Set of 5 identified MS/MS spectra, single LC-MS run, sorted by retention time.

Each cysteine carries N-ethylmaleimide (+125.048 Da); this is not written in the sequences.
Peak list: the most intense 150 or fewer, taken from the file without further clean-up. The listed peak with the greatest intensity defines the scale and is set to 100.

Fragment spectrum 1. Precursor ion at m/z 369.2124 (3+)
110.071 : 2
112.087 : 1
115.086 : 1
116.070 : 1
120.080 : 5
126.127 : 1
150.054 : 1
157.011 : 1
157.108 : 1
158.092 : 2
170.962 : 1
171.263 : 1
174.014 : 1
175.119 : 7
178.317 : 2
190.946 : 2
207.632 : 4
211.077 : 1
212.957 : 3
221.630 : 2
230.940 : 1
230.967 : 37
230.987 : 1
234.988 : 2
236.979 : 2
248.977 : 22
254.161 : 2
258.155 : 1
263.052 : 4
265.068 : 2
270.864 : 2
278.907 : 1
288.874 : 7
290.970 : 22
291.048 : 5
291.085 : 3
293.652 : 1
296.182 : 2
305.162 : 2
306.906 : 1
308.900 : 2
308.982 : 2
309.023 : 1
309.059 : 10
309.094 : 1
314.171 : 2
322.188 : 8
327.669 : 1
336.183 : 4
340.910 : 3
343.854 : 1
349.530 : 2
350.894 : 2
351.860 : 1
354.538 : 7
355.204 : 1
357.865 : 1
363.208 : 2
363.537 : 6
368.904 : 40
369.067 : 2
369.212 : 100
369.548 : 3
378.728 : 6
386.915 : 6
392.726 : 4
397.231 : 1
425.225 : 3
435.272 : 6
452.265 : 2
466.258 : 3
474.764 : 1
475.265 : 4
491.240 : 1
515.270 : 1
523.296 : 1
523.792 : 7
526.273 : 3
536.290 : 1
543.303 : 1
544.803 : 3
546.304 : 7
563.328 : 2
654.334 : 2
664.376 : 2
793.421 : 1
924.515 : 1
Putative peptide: RRETQLFR
Estimated probability: 0.99
Modifications: none
Error: +0.1 ppm
Fragment matches:
immonium R-NH3	112.087
immonium F	120.080
b2++	157.108
y1-NH3	158.092
y1	175.119
b3++	221.630
b2-NH3	296.182
y2-NH3	305.162
y2	322.188
b5-NH3++	327.669
b5++	336.183
p-H2O+++	363.208
p-NH3+++	363.537
p+++	369.212
p+++ isotope	369.548
b6++	392.726
b3-NH3	425.225
y3	435.272
b7++	466.258
y7++	475.265
b4-NH3	526.273
b4	543.303
y4-NH3	546.304
y4	563.328
b5-NH3	654.334
y5	664.376
y6	793.421

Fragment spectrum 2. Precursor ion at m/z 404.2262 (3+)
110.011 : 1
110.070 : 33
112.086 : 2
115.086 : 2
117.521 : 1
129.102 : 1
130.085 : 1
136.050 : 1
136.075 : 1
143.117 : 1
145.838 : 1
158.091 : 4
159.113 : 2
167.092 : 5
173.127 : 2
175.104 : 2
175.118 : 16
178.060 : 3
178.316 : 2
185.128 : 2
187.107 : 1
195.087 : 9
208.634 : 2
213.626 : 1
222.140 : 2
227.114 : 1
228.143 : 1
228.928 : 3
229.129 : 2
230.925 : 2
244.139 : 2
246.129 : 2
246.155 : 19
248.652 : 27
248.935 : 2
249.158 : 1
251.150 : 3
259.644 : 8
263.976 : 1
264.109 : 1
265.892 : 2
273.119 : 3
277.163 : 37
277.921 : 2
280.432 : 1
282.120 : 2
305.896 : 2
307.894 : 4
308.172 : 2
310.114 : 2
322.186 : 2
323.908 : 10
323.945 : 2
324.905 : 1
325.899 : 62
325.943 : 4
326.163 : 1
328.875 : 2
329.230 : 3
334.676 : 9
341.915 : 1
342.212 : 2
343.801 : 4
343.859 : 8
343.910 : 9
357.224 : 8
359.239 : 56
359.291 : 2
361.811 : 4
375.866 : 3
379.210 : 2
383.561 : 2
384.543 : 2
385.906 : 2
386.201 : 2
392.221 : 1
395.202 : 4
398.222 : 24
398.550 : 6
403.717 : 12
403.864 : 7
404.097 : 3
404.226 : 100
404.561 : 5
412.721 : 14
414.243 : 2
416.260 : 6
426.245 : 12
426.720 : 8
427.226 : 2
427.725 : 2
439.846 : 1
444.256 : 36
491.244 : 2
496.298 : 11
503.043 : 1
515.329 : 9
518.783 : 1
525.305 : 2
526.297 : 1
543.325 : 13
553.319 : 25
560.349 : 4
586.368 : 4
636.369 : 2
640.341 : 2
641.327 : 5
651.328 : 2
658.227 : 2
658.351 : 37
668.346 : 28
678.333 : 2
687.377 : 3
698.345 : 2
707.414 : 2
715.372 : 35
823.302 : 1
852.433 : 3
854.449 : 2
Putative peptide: RSLSVDGHLAR
Estimated probability: 0.99
Modifications: none
Error: -0.9 ppm
Fragment matches:
immonium H	110.070
immonium R-NH3	112.086
y1-NH3	158.091
internal SV-CO	159.113
internal GH-CO	167.092
y1	175.118
internal LA	185.128
internal SV	187.107
internal GH	195.087
b4-H2O++	213.626
b2-NH3	227.114
y2-NH3	229.129
b2	244.139
y2	246.155
y4++	248.652
internal HL	251.150
y5++	277.163
internal GHL	308.172
internal DGH	310.114
internal HLA	322.186
y6-NH3++	326.163
a3	329.230
y6++	334.676
y3-NH3	342.212
b3	357.224
y3	359.239
internal GHLA	379.210
p-H2O+++	398.222
p-NH3+++	398.550
p+++	404.226
p+++ isotope	404.561
a4	416.260
b4-H2O	426.245
b8++	426.720
b4	444.256
y4	496.298
a5	515.329
b10++	518.783
b5-NH3	526.297
b5	543.325
y5	553.319
b6-H2O	640.341
b6-NH3	641.327
b6	658.351
y6	668.346
a7	687.377
b7-NH3	698.345
b7	715.372
b8	852.433
y8	854.449

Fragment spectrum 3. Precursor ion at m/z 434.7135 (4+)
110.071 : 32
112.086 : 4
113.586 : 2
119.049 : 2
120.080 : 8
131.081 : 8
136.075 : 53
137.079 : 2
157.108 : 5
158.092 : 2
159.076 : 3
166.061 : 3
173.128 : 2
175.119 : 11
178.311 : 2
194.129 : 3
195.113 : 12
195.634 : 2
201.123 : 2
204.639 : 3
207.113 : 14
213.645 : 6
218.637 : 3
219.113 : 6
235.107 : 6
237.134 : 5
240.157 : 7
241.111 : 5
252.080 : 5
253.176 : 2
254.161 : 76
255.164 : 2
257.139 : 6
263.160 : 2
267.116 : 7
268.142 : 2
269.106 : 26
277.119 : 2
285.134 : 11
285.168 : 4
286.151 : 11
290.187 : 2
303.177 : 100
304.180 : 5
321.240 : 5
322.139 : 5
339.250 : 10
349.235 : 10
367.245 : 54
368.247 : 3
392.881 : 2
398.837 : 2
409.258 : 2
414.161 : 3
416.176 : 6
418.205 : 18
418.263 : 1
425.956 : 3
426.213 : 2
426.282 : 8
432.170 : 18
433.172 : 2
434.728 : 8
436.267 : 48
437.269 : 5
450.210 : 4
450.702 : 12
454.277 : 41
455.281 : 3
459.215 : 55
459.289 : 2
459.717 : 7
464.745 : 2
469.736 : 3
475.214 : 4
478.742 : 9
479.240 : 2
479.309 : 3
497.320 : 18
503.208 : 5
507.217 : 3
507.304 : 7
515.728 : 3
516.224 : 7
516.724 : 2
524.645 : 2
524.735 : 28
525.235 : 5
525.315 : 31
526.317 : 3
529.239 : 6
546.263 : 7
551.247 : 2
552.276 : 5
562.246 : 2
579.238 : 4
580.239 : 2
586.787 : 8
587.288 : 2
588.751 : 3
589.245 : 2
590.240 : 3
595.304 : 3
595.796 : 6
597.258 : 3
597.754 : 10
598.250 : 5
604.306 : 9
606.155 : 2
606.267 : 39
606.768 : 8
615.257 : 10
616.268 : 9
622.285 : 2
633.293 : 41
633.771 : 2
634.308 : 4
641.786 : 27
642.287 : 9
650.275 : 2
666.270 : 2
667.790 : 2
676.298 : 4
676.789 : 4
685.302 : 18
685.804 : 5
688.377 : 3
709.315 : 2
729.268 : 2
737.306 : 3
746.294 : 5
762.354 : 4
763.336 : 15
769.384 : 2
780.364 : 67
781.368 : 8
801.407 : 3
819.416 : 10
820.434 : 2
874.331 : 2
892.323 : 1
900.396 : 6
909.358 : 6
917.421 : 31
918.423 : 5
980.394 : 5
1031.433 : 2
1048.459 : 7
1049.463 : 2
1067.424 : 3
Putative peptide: RPLSAYMHFSQDQR
Estimated probability: 0.99
Modifications: none
Error: -0.6 ppm
Fragment matches:
immonium H	110.071
immonium R-NH3	112.086
immonium F	120.080
internal SA-CO	131.081
immonium Y	136.075
immonium Y isotope	137.079
y1-H2O	157.108
y1-NH3	158.092
internal SA	159.076
internal LS-CO	173.128
y1	175.119
internal LS	201.123
internal AY-CO	207.113
b4-H2O++	218.637
internal AY	235.107
b2-NH3	237.134
internal MH-CO	241.111
b2	254.161
b2 isotope	255.164
internal HF-CO	257.139
b5++	263.160
internal MH	269.106
internal HF	285.134
y2-H2O	285.168
y2-NH3	286.151
y2	303.177
y2 isotope	304.180
internal SAY	322.139
a3	339.250
b3-H2O	349.235
b3	367.245
b3 isotope	368.247
internal MHF	416.176
y3	418.205
a4	426.282
internal YMH	432.170
internal YMH isotope	433.172
y7-H2O++	450.210
y7-NH3++	450.702
b4	454.277
b4 isotope	455.281
y7++	459.215
y7++ isotope	459.717
b8-H2O++	469.736
b8++	478.742
b8++ isotope	479.240
a5	497.320
internal AYMH	503.208
b5-H2O	507.304
y8-H2O++	515.728
y8-NH3++	516.224
y8-NH3++ isotope	516.724
y8++	524.735
y8++ isotope	525.235
b5	525.315
b5 isotope	526.317
y4-NH3	529.239
y4	546.263
b9++	552.276
internal YMHF	579.238
internal YMHF isotope	580.239
b10-H2O++	586.787
b10-H2O++ isotope	587.288
b10++	595.796
y9-H2O++	597.258
y9-NH3++	597.754
y9-NH3++ isotope	598.250
y9++	606.267
y9++ isotope	606.768
y5-NH3	616.268
y5	633.293
y10++	641.786
y10++ isotope	642.287
y11-H2O++	676.298
y11-NH3++	676.789
y11++	685.302
y11++ isotope	685.804
b6	688.377
y6-H2O	762.354
y6-NH3	763.336
y6	780.364
y6 isotope	781.368
b7-H2O	801.407
b7	819.416
y7-NH3	900.396
y7	917.421
y7 isotope	918.423
y8-NH3	1031.433
y8	1048.459
y8 isotope	1049.463

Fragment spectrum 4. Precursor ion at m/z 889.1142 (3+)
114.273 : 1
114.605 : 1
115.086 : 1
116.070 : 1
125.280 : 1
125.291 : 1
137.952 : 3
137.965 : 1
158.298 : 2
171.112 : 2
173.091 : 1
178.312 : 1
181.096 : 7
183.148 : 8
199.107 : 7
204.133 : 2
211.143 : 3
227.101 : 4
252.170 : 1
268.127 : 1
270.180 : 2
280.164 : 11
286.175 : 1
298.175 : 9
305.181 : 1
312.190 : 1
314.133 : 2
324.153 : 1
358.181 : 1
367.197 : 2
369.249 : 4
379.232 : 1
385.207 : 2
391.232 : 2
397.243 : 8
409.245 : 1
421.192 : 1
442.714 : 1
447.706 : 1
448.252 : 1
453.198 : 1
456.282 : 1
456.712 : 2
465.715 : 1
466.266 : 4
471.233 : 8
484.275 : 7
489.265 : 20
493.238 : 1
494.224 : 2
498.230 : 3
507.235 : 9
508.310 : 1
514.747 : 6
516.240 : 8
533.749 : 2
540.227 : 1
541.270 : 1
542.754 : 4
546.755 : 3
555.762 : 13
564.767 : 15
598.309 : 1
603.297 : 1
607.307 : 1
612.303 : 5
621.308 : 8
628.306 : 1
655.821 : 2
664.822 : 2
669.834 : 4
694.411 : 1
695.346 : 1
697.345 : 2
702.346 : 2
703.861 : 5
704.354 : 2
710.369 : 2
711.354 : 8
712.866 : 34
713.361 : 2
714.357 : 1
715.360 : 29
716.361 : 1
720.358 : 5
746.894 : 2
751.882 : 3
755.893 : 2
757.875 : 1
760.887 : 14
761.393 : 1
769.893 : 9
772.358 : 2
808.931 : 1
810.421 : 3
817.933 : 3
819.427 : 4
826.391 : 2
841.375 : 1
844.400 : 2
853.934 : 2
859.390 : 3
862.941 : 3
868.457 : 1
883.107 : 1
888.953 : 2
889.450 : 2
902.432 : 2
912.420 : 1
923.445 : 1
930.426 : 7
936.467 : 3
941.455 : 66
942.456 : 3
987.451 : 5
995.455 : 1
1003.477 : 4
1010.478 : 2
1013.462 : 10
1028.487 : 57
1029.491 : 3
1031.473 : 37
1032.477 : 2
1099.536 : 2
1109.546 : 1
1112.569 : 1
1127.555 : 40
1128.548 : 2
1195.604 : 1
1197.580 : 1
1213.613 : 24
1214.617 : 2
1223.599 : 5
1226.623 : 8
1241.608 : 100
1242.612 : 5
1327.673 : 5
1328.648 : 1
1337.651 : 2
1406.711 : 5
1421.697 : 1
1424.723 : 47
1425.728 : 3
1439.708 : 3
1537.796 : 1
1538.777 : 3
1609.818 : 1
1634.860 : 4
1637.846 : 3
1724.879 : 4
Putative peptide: ERGPTSSGSATPIPTVVSPEPEPSTGK
Estimated probability: 0.99
Modifications: none
Error: -1.3 ppm
Protein match: BY PROTMAP: gi|647401296|emb|CDR47433.1| RHTO0S14e03642g1_1 [Rhodosporidium toruloides] (FGENESH: predicted gene_2.649, A0A0K3C7E0)
Position in protein: 745-771
Fragment matches:
internal PT-CO	171.112
internal AT	173.091
internal PT-H2O	181.096
internal PI-CO	183.148
internal PT	199.107
y2	204.133
internal PI	211.143
internal PE	227.101
internal PTV-H2O	280.164
internal VVS	286.175
internal PTV	298.175
y3	305.181
internal TPI	312.190
internal SPE	314.133
internal PEP	324.153
y7++	358.181
internal PTVV	397.243
internal TPIP	409.245
b9-H2O++	421.192
internal PEPE	453.198
b10-H2O++	456.712
b10++	465.715
y9++	471.233
internal PTVVS	484.275
y5	489.265
b11-H2O++	507.235
internal PIPTV	508.310
y10++	514.747
b11++	516.240
b5	541.270
b12-H2O++	555.762
b12++	564.767
b13-H2O++	612.303
b13++	621.308
b6	628.306
y13-NH3++	655.821
b14++	669.834
y7-H2O	697.345
y14-H2O++	703.861
y14-NH3++	704.354
b15-H2O++	711.354
y14++	712.866
y7	715.360
y7 isotope	716.361
b15++	720.358
b16-H2O++	760.887
b16-H2O++ isotope	761.393
b16++	769.893
b8	772.358
y16-H2O++	808.931
b17-H2O++	810.421
y16++	817.933
b17++	819.427
y8-H2O	826.391
b9-H2O	841.375
y8	844.400
b18-H2O++	853.934
b9	859.390
b18++	862.941
y17++	868.457
p-H2O+++	883.107
a10	902.432
b10-H2O	912.420
y9-H2O	923.445
b10	930.426
y9	941.455
y9 isotope	942.456
a11	1003.477
y10-H2O	1010.478
b11-H2O	1013.462
y10	1028.487
y10 isotope	1029.491
b11	1031.473
b11 isotope	1032.477
y11-H2O	1109.546
y11	1127.555
a13	1213.613
a13 isotope	1214.617
b13-H2O	1223.599
y12	1226.623
b13	1241.608
b13 isotope	1242.612
y13	1327.673
y14-H2O	1406.711
b15-H2O	1421.697
y14	1424.723
y14 isotope	1425.728
b15	1439.708
y15	1537.796
b16	1538.777
y16	1634.860
b17	1637.846
b18	1724.879

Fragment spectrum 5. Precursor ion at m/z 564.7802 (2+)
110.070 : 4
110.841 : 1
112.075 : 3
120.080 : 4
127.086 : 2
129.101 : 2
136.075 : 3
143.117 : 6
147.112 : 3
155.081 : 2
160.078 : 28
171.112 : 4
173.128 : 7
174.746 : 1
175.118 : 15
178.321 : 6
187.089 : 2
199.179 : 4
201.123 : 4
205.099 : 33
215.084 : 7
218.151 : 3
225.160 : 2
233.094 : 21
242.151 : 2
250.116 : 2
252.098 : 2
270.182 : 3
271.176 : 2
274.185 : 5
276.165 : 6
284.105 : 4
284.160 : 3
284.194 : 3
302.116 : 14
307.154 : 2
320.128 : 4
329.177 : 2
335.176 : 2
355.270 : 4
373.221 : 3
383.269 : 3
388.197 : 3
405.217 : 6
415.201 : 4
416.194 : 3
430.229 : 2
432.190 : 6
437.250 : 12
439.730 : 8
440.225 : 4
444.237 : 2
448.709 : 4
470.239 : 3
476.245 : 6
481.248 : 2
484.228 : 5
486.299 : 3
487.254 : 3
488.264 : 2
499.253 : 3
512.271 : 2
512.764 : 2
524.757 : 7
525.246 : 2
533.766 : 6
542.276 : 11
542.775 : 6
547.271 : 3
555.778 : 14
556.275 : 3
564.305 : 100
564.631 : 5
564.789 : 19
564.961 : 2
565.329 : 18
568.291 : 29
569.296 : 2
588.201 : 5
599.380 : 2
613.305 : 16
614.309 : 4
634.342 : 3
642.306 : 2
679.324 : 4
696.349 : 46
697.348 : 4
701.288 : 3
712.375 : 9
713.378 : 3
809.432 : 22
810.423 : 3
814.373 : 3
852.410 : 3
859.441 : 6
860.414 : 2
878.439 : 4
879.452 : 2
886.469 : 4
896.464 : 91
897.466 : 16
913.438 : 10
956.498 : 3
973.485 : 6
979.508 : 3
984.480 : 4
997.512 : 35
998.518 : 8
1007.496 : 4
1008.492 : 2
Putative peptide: MTSLQMYVR
Estimated probability: 0.99
Modifications: none
Error: -0.8 ppm
Fragment matches:
immonium Y	136.075
internal SL-CO	173.128
y1	175.118
internal SL	201.123
a2	205.099
b2-H2O	215.084
b2	233.094
internal LQ	242.151
y2	274.185
b3-H2O	302.116
b3	320.128
y6++	405.217
b4-H2O	415.201
internal TSLQ	430.229
y3	437.250
y7-H2O++	439.730
y7-NH3++	440.225
y8++	499.253
p-H2O++	555.778
p-H2O++ isotope	556.275
y4	568.291
y4 isotope	569.296
y5-NH3	679.324
y5	696.349
y5 isotope	697.348
y6	809.432
y7	896.464
y7 isotope	897.466
y8-H2O	979.508
y8	997.512
y8 isotope	998.518

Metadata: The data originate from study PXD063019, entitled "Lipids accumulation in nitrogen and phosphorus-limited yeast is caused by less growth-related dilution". Organisms in this study: Yarrowia lipolytica and Rhodotorula toruloides. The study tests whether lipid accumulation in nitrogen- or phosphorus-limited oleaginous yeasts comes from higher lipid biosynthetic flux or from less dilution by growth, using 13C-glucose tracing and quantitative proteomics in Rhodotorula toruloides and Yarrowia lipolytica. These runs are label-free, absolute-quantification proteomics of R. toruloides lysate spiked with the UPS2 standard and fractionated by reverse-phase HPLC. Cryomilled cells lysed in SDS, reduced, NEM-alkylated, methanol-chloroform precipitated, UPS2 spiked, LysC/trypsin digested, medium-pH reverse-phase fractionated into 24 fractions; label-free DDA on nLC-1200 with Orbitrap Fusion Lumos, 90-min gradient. Conditions of this sample: strain: IFO0880; material: cells; method: label-free data-dependent acquisition, Orbitrap Fusion Lumos. The sample was digested using trypsin. Fragmentation | HCD.